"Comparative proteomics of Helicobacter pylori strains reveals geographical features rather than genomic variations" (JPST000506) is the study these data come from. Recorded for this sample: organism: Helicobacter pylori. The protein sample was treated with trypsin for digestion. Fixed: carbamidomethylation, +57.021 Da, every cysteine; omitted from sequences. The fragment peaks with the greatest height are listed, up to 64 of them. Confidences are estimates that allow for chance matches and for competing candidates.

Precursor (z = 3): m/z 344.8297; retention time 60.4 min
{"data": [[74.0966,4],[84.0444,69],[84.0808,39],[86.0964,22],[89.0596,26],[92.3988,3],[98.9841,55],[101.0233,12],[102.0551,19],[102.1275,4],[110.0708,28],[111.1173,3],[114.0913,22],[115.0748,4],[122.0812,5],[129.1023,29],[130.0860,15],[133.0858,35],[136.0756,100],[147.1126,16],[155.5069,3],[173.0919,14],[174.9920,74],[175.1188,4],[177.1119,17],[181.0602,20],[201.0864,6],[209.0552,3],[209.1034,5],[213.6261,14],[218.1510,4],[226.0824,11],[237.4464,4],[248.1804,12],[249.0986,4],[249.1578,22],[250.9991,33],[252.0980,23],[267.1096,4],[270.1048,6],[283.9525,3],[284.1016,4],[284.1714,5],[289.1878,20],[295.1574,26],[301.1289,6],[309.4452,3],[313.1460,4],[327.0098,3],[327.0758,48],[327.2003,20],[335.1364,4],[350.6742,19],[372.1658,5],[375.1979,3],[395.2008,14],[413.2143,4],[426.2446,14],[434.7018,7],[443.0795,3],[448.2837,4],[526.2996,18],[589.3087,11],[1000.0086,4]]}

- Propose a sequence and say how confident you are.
  ENAEYHAAK (very strong)

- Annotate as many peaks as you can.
  84.0444 -> imm(E-H2O) | 84.0808 -> imm(K-NH3) | 102.0551 -> a1 | 110.0708 -> imm(H) | 129.1023 -> y1-H2O | 130.0860 -> y1-NH3 | 136.0756 -> imm(Y) | 147.1126 -> y1 | 213.6261 -> y4++ | 218.1510 -> y2 | 226.0824 -> b2-H2O | 289.1878 -> y3 | 295.1574 -> y5++ | 350.6742 -> y6-H2O++ | 372.1658 -> internal YHA | 395.2008 -> y7++ | 426.2446 -> y4 | 589.3087 -> y5

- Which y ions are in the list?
  y1, y2, y3, y4, y5 and y7.

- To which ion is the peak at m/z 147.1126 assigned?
  What appears at m/z 147.1126 is y1, namely the last residue (K), charge 1+.

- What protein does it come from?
  Transcription elongation factor GreA (greA, P64275, Helicobacter pylori), residues 44 to 52.

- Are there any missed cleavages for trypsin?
  None were missed.